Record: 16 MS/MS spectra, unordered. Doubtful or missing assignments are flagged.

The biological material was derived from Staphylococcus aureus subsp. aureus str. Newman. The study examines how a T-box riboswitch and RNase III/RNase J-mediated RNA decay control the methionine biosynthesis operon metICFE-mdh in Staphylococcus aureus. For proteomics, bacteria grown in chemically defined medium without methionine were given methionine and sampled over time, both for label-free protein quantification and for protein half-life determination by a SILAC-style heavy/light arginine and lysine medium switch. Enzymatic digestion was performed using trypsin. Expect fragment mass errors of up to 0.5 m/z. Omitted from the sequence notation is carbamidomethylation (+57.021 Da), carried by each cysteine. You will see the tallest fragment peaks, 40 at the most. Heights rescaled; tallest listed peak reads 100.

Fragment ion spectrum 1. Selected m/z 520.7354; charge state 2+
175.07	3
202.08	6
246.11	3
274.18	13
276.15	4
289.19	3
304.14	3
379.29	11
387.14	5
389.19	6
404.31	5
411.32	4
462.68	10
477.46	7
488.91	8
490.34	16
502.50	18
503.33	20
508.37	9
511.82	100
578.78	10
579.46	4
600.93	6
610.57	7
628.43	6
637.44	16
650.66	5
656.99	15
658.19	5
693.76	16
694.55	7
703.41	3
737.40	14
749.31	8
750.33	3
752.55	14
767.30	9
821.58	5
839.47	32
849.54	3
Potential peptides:
  SNSDFTDVR (high)
Mods: none; Molecular formula: C42H65N13O18
Assigned peaks:
- prec-H2O++, 511.82
- y(7), 839.47
- y(5), 637.44
- y(4), 490.34
- y(6), 752.55
- y(2), 274.18
- b(7), 767.30
- b(7)-H2O, 749.31
- y(8)++, 477.46
- b(2), 202.08
- y(3), 389.19
- b(4)-NH3, 387.14
- b(4), 404.31
- y(1), 175.07
- b(3), 289.19

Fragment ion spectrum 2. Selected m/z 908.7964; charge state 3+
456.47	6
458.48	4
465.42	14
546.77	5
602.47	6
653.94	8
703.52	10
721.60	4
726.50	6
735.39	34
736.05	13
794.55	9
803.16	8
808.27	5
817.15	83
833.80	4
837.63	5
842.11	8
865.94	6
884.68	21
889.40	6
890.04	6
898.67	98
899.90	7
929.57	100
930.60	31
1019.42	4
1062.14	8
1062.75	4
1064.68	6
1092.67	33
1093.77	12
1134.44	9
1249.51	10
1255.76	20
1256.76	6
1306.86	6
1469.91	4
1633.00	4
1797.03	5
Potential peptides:
  VKEAISAHLDELYYYPETGSPTLK (fairly high)
Mods: none; Molecular formula: C125H190N28O40
Assigned peaks:
- y(9), 929.57
- b(15)++, 898.67
- b(14)++, 817.15
- b(13)++, 735.39
- y(10), 1092.67
- y(9) isotope, 930.60
- y(11), 1255.76
- y(9)++, 465.42
- y(10) isotope, 1093.77
- y(7), 703.52
- y(22)++, 1249.51
- b(20)++, 1134.44
- b(12)++, 653.94
- b(18)++, 1062.14
- b(13)-H2O++, 726.50
- b(10), 1064.68
- y(11) isotope, 1256.76
- b(12), 1306.86
- y(6), 602.47
- y(4), 458.48
- b(13), 1469.91
- b(14), 1633.00

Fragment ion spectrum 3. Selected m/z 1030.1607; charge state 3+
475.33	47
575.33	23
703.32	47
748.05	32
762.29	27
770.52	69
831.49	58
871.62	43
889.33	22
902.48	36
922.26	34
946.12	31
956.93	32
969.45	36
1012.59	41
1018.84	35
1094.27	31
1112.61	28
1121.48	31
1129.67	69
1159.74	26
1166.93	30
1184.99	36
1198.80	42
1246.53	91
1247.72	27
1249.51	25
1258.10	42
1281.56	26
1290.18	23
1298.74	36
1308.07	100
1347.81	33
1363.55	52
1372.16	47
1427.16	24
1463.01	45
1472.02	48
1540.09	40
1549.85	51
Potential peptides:
  AQQAAIKEEASANNLSDTSQEAQEVQEAK (high)
Mods: none; Molecular formula: C125H206N38O53
Assigned peaks:
- b(25)++, 1308.07
- y(11), 1246.53
- b(15)++, 770.52
- b(22)++, 1129.67
- y(7), 831.49
- y(14), 1549.85
- b(28)++, 1472.02
- y(4), 475.33
- y(6), 703.32
- y(13) or b(28)-H2O++, 1463.01
- b(17)++, 871.62
- b(24)++, 1258.10
- b(12), 1198.80
- b(9), 969.45
- y(8), 902.48
- b(18)++, 922.26
- y(12), 1347.81
- y(17)++, 946.12
- b(21)++, 1094.27
- b(15)-NH3++, 762.29
- y(11) isotope, 1247.72
- y(10), 1159.74
- b(24)-H2O++ or b(24)-NH3++, 1249.51
- b(27)-H2O++, 1427.16
- y(16)++, 889.33

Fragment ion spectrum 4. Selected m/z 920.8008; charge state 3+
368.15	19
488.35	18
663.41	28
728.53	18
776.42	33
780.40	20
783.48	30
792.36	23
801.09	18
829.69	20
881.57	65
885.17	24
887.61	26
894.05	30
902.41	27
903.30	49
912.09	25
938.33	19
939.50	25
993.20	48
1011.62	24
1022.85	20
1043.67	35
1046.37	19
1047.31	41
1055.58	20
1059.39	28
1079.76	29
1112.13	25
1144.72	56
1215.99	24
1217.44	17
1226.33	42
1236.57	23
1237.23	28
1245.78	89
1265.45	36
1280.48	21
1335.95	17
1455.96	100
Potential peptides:
  TLIENAAKEPEIVDLANYINEMGGR (fairly high)
Mods: none; Molecular formula: C119H194N32O41S
Assigned peaks:
- b(18)++, 993.20
- b(23)++, 1265.45
- y(7), 776.42
- y(6), 663.41
- y(8), 939.50
- b(22)++, 1236.57
- y(22)++, 1217.44

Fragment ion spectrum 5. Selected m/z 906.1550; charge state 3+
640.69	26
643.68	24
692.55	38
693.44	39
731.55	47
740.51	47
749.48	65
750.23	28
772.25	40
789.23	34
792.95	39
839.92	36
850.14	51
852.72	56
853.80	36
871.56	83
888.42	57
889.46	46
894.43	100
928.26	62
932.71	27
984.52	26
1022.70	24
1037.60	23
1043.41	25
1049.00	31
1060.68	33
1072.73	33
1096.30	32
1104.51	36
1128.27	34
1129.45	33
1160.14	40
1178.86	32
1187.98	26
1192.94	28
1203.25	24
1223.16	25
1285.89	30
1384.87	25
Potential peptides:
  DLGSSIENKDVLIIEDILETGTTLK (fairly high)
Mods: none; Molecular formula: C118H202N28O44
Assigned peaks:
- b(16)++, 871.56
- y(7) or b(14)++, 749.48
- b(17)++, 928.26
- b(21)++, 1128.27
- y(19)++, 1072.73
- b(22)++, 1178.86
- b(19)++, 1049.00
- b(24)++, 1285.89
- b(18)++, 984.52
- b(13), 1384.87

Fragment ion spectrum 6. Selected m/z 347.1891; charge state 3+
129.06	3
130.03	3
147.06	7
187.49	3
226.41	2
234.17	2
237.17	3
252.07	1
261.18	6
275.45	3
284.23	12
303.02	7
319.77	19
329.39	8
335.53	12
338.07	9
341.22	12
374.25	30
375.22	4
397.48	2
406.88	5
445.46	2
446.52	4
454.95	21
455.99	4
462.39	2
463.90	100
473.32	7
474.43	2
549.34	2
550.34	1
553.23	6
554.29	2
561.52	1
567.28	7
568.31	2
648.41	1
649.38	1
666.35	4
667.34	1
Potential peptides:
  INHSDVLNK (high)
Mods: none; Molecular formula: C44H74N14O15
Assigned peaks:
- y(8)++, 463.90
- y(3), 374.25
- y(8)-H2O++, 454.95
- b(5)++, 284.23
- prec-H2O+++, 341.22
- y(6)++, 338.07
- y(6)-H2O++, 329.39
- b(5), 567.28
- y(4), 473.32
- y(1), 147.06
- y(2), 261.18
- y(7)++, 406.88
- y(3) isotope, 375.22
- b(6), 666.35
- y(4)++, 237.17
- y(1)-H2O, 129.06
- b(5) isotope, 568.31
- y(4) isotope, 474.43
- b(6) isotope, 667.34

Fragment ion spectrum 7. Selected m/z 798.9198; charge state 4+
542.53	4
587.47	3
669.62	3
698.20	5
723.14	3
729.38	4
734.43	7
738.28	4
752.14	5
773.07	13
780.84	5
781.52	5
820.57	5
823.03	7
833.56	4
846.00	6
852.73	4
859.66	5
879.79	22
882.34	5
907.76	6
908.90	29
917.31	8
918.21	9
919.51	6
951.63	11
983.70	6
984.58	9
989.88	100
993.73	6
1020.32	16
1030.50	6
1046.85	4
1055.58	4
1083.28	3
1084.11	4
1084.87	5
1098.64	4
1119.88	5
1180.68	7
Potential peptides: unassigned

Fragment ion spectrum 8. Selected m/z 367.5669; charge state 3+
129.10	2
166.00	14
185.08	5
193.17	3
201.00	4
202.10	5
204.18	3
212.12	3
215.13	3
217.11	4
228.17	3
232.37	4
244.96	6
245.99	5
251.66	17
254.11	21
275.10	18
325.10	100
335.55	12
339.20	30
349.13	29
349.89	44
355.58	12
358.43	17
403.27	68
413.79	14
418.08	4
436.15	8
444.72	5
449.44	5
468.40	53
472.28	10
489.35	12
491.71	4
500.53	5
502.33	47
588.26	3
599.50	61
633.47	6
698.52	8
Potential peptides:
  KILLMVQAGK (high)
Mods: none; Molecular formula: C50H93N13O12S
Assigned peaks:
- y(4), 403.27
- b(5), 599.50
- b(4), 468.40
- y(5), 502.33
- b(6)++, 349.89
- y(3), 275.10
- y(5)++, 251.66
- b(7)++, 413.79
- b(6), 698.52
- y(6), 633.47
- b(8)++, 449.44
- y(2), 204.18

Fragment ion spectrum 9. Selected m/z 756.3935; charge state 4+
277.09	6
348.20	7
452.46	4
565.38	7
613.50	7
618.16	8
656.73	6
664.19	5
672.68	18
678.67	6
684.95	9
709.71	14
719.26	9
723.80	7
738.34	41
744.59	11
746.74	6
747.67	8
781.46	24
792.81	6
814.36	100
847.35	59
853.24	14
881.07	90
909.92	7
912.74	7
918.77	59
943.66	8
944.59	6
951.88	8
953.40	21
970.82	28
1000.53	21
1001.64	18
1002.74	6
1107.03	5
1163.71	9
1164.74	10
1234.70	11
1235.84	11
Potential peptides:
  IGVLTVVEGSTDEEAARDVAM[Oxidation]HIAAINPK (fairly high)
Mods: oxidation on M21; Molecular formula: C129H216N36O45S
Assigned peaks:
- y(23)+++, 814.36
- y(25)+++, 881.07
- y(24)+++, 847.35
- y(26)+++, 918.77
- y(21)+++, 738.34
- y(28)+++, 970.82
- y(22)+++, 781.46
- y(20)+++, 719.26
- y(11)-NH3, 1163.71
- y(27)+++, 951.88
- y(17)+++, 618.16
- y(6), 613.50
- b(6)-H2O, 565.38
- y(21)++, 1107.03

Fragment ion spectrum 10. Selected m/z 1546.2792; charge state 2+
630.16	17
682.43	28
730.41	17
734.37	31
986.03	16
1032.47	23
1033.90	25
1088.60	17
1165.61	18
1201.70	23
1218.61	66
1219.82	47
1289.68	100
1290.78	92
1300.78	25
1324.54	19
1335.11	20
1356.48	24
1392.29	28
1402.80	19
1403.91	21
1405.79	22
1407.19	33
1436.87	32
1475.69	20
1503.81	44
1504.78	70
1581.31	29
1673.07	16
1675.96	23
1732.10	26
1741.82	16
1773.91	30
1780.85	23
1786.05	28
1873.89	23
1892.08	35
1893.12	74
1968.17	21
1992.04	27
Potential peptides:
  GYAVGGGNVLNVVCDLTIAADNAIFGQTGPK (fairly high)
Mods: only the fixed ones; Molecular formula: C135H215N37O44S
Assigned peaks:
- y(13), 1289.68
- y(13) isotope, 1290.78
- y(12), 1218.61
- y(15), 1503.81
- y(18), 1892.08
- y(7), 734.37
- y(17), 1732.10
- y(12)-NH3, 1201.70
- y(10), 1032.47
- b(19), 1873.89
- y(14) isotope, 1403.91
- b(15), 1475.69
- y(14), 1402.80

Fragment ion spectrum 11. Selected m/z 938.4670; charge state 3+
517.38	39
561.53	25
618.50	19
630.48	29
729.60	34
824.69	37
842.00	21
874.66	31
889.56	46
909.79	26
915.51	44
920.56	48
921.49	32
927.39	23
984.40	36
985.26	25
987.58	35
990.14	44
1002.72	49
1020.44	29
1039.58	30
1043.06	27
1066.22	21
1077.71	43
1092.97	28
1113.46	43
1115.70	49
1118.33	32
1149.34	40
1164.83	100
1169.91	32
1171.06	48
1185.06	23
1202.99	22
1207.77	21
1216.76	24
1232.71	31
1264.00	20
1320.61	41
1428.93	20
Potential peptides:
  TNYTVDTLNLGEFITESGEVIDNLR (fairly high)
Mods: none; Molecular formula: C122H193N31O45
Assigned peaks:
- y(9), 1002.72
- y(8), 915.51
- b(24)++, 1320.61
- b(21)++, 1149.34
- y(4), 517.38
- y(6), 729.60
- y(20)++, 1118.33
- y(11), 1232.71
- y(5), 630.48
- b(20)++, 1092.97
- b(19)++, 1043.06
- b(15)++, 842.00
- b(23)++, 1264.00

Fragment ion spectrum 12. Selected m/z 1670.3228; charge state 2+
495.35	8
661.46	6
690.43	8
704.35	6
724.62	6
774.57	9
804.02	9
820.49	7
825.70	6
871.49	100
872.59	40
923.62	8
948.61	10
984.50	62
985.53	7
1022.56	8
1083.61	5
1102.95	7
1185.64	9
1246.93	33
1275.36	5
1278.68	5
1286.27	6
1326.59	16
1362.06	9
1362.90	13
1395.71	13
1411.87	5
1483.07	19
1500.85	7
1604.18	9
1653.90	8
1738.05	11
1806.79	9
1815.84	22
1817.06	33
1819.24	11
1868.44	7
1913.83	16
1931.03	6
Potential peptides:
  LNIPIVGIVDTNCDPDEIDYVIPANDDAIR (fairly high)
Mods: only the fixed ones; Molecular formula: C145H231N37O51S
Assigned peaks:
- y(8), 871.49
- y(9), 984.50
- y(8) isotope, 872.59
- y(11), 1246.93
- y(16), 1815.84
- y(7), 774.57
- y(14) or b(15)-H2O, 1604.18
- y(12), 1362.06
- b(7)-NH3, 690.43
- y(9) isotope, 985.53
- b(8), 820.49
- y(17), 1931.03
- y(10), 1083.61

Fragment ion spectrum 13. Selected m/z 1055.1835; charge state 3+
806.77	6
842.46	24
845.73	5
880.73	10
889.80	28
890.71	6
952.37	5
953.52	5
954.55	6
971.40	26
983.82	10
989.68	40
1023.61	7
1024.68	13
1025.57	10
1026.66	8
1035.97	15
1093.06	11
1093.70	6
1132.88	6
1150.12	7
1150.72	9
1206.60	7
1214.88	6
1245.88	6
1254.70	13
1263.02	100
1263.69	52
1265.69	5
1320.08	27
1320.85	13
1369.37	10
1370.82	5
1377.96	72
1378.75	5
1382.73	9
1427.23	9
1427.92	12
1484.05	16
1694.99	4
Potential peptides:
  VVLVDNPENNEYPMAINSTNKDEVFVGR (low)
Assigned peaks:
- y(22)++, 1263.02
- y(16)++, 889.80
- y(23)++, 1320.08
- y(17)++, 971.40
- y(22)+++, 842.46
- y(18)++, 1035.97
- b(11)-NH3, 1206.60

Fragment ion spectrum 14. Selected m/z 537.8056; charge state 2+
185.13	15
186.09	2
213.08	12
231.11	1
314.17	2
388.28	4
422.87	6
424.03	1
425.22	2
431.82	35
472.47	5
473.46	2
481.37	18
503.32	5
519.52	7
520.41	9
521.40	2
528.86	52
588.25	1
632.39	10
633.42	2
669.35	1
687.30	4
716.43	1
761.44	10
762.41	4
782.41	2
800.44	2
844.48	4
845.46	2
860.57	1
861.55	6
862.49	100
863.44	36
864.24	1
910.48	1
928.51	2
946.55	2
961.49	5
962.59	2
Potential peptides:
  IVTEEDLKK (high)
Mods: none; Molecular formula: C47H83N11O17
Assigned peaks:
- y(7), 862.49
- prec-H2O++, 528.86
- y(7) isotope, 863.44
- y(7)++, 431.82
- y(8)++, 481.37
- a(2), 185.13
- b(2), 213.08
- y(6), 761.44
- y(5), 632.39
- y(7)-H2O++, 422.87
- y(4), 503.32
- y(8), 961.49
- y(7)-H2O, 844.48
- y(3), 388.28
- y(6) isotope, 762.41
- b(6), 687.30
- y(8) isotope, 962.59
- b(7), 800.44
- y(5) isotope, 633.42
- b(3), 314.17
- b(8), 928.51
- b(7)-H2O, 782.41
- b(4)-H2O, 425.22
- b(6)-H2O, 669.35
- b(8)-H2O, 910.48

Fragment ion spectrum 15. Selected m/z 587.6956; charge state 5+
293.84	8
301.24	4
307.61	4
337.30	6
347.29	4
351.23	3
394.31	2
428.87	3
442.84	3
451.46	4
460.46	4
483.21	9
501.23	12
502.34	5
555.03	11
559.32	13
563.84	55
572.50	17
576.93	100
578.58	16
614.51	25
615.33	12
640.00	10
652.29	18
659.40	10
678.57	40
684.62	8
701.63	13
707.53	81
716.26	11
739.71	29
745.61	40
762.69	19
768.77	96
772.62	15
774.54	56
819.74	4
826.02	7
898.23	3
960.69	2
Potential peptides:
  YHSIISNSDNDPEKEKEIFNNLLSK (fairly high)
Mods: none; Molecular formula: C128H200N34O45
Assigned peaks:
- y(18)+++, 707.53
- y(20)+++, 774.54
- y(14)+++, 563.84
- y(19)+++, 745.61
- y(17)+++, 678.57
- b(5), 614.51
- b(6), 701.63
- b(5) isotope, 615.33
- b(4), 501.23
- b(4) isotope, 502.34
- b(2), 301.24
- y(3), 347.29
- y(4), 460.46
- b(6)++, 351.23

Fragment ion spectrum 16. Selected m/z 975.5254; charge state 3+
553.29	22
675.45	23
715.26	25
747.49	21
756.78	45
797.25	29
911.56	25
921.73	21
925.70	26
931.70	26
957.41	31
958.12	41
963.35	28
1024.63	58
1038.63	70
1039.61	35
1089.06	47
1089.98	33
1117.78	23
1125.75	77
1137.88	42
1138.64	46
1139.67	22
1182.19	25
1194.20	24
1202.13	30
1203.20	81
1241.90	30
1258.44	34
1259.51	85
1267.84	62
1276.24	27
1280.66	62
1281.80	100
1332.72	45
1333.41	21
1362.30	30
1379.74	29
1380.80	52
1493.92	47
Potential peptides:
  IFITGNTVIDALSTTVQNDFVSTIINK (fairly high)
Mods: none; Molecular formula: C131H214N32O43
Assigned peaks:
- b(21)++, 1125.75
- b(26)-H2O++, 1380.80
- y(25)++ or b(25)++, 1332.72
- y(24)++ or b(24)++, 1276.24
- y(6), 675.45
- y(8), 921.73
- b(7), 747.49